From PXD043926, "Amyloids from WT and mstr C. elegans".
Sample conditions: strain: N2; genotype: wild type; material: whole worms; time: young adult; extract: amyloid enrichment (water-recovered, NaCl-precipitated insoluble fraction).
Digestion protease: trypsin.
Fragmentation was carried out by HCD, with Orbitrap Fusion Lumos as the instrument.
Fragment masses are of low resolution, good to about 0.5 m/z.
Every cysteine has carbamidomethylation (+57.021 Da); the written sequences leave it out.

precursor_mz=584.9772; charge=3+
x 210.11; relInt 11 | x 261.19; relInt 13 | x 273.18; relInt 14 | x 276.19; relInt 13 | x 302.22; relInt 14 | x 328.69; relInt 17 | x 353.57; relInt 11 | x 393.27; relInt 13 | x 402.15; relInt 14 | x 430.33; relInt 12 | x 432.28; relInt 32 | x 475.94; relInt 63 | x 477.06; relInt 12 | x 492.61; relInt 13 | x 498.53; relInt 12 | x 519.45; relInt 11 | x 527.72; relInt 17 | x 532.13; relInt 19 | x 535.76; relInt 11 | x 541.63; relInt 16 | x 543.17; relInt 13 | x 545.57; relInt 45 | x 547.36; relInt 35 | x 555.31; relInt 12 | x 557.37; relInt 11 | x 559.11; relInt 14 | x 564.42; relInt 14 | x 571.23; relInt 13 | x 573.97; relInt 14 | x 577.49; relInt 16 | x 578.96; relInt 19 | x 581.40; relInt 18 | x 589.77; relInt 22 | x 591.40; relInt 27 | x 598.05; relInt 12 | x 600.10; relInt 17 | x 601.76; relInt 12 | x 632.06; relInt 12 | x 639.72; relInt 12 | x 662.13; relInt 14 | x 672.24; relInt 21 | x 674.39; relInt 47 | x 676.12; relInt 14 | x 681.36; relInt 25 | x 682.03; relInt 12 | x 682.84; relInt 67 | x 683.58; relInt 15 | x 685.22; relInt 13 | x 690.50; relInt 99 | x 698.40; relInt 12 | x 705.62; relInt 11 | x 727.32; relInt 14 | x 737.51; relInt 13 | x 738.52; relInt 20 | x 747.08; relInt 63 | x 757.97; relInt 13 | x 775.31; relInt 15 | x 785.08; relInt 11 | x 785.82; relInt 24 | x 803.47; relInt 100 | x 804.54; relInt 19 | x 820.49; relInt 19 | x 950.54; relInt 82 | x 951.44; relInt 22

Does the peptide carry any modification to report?
Yes, the following: acetylation on the N-terminus.

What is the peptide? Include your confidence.
(ac)-AFKSDVIFEEIKER
How sure: confident, 99%

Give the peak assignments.
b2 261.19, y3 432.28, y7++ or b8++ 475.94, y4 545.57, y13+++ 547.36, b5 591.40, y5 674.39, y11++ 682.84, b6 690.50, y12++ 747.08, y6 or b7 803.47, y13++ 820.49, y7 or b8 950.54

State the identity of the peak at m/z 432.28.
Assignment for m/z 432.28: y3, i.e. the last 3 residues (KER), charge 1+.